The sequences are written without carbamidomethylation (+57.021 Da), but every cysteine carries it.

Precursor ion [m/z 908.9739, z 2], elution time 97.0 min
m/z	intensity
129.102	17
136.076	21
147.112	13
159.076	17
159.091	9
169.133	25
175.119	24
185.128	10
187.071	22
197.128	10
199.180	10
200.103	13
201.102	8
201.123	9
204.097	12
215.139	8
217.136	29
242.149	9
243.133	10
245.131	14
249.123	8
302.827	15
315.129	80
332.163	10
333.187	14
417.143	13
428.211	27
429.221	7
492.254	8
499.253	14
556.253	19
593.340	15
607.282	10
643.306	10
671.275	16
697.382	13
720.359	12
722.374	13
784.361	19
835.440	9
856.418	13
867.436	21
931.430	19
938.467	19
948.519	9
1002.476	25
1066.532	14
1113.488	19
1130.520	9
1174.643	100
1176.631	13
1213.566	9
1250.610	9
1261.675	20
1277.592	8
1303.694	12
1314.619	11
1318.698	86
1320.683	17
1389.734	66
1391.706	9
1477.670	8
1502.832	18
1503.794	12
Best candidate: DAQLAGSPELLEFLGTR
Confidence in the match: 0.99
Chemical formula: C80H129N21O27; Mass error: -1.9 ppm; Matched intensity: 49%; Backbone bonds with an ion: 10 of 16; Order not fixed by the main ion series: D1-A2, P8-L11, F13-L14, G15-T16
Peak labels: 175.119 [y1]; 333.187 [y3]; 593.340 [y5]; 722.374 [y6]; 1174.643 [y10]; 1261.675 [y11]; 1318.698 [y12]; 1389.734 [y13]; 1502.832 [y14]; 187.071 [b2]; 315.129 [b3]; 428.211 [b4]; 499.253 [b5]; 643.306 [b7]; 159.076 [a2]; 185.128 [int LA]; 200.103 [int AQ]; 215.139 [int EL-CO]; 242.149 [int QL]; 243.133 [int EL]
Probable co-eluting peptide: IMSVVDPNHSGLVTFQAFIDFM[Oxidation]SR, charge 3, m/z 909.78; its peaks: 245.131 [b2]; 332.163 [b3]; 556.253 [y4]; 784.361 [y6]; 856.418 [b8]; 931.430 [y7]; 1002.476 [y8]; 1130.520 [y9]; 1250.610 [b12]; 1277.592 [y10]

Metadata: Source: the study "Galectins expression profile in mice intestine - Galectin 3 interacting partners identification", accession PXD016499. Derived from Mus musculus. Recorded for this sample: strain: C57BL/6; material: jejunum enterocytes. Enzyme used for proteolysis: trypsin. Note that fragmentation was by HCD.